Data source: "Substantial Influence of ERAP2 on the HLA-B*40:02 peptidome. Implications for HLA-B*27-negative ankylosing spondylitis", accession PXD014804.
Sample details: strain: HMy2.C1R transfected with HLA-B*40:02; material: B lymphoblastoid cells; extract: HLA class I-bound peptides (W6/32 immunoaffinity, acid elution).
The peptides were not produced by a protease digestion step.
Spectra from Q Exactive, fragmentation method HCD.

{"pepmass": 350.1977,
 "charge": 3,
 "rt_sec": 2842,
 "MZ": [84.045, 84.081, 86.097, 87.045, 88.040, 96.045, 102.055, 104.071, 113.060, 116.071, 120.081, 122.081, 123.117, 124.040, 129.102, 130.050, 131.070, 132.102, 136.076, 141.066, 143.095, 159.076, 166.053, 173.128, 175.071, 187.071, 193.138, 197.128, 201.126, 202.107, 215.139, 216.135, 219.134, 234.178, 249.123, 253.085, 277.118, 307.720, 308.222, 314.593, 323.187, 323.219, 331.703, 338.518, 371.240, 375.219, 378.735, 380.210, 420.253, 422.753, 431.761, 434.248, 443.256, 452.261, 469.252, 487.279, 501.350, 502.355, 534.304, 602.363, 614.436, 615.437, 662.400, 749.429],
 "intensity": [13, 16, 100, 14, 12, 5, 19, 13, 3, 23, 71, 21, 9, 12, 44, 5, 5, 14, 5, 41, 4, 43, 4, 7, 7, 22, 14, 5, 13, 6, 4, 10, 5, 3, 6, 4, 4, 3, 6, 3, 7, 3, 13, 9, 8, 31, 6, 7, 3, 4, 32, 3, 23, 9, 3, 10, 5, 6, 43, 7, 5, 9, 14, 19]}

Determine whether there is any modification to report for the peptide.
The answer is no.

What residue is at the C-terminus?
Residue: proline (P).

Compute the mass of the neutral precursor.
From (m/z − 1.00728) × 3 we get 1047.571 Da.

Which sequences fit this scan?
1. GELSKYRVP (99%)

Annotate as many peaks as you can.
86.097: Imm-L/I, 159.076: a2, 534.304: y4, 431.761: y7++, 375.219: y6++, 116.071: y1, 187.071: b2, 749.429: y6, 102.055: Imm-E, 84.081: Imm-K-NH3, 662.400: y5, 331.703: y5++, 84.045: Imm-E-H2O, 487.279: y8-H2O++, 216.135: int SK, 371.240: y3, 323.187: y5-NH3++, 197.128: y2-H2O, 136.076: Imm-Y, 215.139: y2, 422.753: y7-H2O++

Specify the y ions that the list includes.
y1, y2, y3, y4, y5, y6 and y7.